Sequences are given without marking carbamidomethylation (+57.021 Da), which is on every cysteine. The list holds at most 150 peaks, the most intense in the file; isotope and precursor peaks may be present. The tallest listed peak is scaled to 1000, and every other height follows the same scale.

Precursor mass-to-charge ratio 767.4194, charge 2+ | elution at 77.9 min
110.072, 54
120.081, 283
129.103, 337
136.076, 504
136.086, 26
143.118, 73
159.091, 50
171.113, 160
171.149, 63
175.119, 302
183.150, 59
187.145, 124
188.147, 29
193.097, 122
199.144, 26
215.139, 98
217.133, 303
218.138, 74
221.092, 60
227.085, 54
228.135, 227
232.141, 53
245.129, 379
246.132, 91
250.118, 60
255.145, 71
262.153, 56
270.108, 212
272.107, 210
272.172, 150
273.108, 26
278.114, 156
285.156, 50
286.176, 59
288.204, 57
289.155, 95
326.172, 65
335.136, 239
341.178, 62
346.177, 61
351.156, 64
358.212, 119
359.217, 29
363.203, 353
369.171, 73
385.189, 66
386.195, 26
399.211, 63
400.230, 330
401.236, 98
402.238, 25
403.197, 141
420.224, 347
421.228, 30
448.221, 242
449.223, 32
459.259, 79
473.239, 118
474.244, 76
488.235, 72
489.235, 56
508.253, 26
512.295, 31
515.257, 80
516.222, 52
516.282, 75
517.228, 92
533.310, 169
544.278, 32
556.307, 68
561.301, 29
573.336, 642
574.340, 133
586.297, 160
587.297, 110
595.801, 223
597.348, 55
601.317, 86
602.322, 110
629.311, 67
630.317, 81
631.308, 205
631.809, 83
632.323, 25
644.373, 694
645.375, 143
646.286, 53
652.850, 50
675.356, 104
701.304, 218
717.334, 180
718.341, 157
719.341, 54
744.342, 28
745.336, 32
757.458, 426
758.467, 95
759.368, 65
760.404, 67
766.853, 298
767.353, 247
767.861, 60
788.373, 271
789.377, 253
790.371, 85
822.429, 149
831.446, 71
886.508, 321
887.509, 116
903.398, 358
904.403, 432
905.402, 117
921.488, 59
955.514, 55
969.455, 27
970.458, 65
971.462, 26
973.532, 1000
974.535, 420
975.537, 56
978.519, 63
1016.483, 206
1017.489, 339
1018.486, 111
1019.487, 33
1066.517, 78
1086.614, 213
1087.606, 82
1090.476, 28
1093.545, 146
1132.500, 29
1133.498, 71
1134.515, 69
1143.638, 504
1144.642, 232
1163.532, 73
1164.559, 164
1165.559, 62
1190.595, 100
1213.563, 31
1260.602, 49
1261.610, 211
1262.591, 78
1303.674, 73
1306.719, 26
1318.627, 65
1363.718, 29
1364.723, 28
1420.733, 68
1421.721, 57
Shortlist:
- IGGYGLSEIAPSTLR	99%
Formula: C68H112N18O22
Explained intensity: 39%
Backbone bonds with an ion: 12 of 14
Protein: Aldo/keto reductase (Pden_4574, A1BAU3)
Location: 140-154
Protein's organism: Paracoccus denitrificans
Observed mass: 1532.824 Da
Order not shown by the fragments: P11-T13
Assigned peaks:
136.076	Y immonium
143.118	a2
171.113	b2
175.119	y1
228.135	b3
278.114	internal GGY
288.204	y2
335.136	internal GGYG
420.224	a5
421.228	a5+i
448.221	b5
449.223	b5+i
459.259	y4-NH3
533.310	a6
556.307	y5-NH3
561.301	b6
573.336	y5
574.340	y5+i
644.373	y6
645.375	y6+i
757.458	y7
758.467	y7+i
759.368	b8-H2O
886.508	y8
887.509	y8+i
955.514	y9-H2O
973.532	y9
974.535	y9+i
975.537	y9+2i
1086.614	y10
1143.638	y11
1144.642	y11+i
1363.718	y13
1364.723	y13+i
1420.733	y14

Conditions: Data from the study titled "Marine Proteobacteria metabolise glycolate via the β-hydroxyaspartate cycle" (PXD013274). The sample under study is from Paracoccus denitrificans PD1222. The proteins underwent trypsin digestion. MS used: Q Exactive.